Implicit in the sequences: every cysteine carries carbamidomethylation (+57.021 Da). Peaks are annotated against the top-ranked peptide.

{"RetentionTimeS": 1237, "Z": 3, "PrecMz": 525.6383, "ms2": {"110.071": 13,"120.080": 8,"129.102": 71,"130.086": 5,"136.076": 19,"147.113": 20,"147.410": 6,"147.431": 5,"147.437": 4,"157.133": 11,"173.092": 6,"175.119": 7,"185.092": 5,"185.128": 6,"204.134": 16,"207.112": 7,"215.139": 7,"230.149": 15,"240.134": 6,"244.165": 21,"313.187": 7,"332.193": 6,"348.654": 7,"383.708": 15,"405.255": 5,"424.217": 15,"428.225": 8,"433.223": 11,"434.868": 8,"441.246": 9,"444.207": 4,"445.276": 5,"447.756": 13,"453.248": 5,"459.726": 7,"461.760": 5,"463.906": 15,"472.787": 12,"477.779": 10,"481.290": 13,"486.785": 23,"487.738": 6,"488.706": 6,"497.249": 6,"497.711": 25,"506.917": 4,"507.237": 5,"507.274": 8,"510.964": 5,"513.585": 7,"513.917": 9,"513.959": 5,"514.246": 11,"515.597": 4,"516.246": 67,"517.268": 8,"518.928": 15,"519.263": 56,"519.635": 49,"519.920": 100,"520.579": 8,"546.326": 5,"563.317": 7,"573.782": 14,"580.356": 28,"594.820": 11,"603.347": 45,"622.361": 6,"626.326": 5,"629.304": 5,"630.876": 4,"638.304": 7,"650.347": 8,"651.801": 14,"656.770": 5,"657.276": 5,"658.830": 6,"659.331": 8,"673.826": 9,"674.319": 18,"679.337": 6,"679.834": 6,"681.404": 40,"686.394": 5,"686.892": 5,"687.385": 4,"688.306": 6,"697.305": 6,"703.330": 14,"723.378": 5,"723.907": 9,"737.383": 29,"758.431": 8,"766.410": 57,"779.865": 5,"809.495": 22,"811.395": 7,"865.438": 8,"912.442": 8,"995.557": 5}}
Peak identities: y1 +K (147.113), y2 +G (204.134), y3 +Q (332.193), y4 +L (445.276), y5 +T (546.326), y6 +G (603.347), y7 +Y (766.410), y7^2 (383.708), y8^2 +K (447.756), y9 +T (995.557), b4 (481.290), b5 +V (580.356), b6 +T (681.404), b7 +K (809.495), b7^2 (405.255), b8^2 +Y (486.785), b11^2 +GTL (622.361), b12^2 +Q (686.394), y1-H2O (129.102), y1-NH3 (130.086), b8-H2O^2 (477.779), p-H2O^3 (519.635), immonium Y (136.076), b12^2+i (686.892)
Peptide: RPQVVTKYGTLQGK (almost certain, 99%)
Elemental formula: C70H119N21O20; Theoretical neutral mass: 1573.8940 Da; Error: -0.6 ppm; Matched intensity: 37%; Bonds covered: 10 of 13; Measured neutral mass: 1573.893 Da

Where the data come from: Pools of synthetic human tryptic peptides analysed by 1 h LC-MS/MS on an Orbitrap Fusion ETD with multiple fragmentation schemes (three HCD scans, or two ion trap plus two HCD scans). Recorded for this sample: run type: standard. Note that fragmentation was by HCD. The sample consists of synthetic peptides.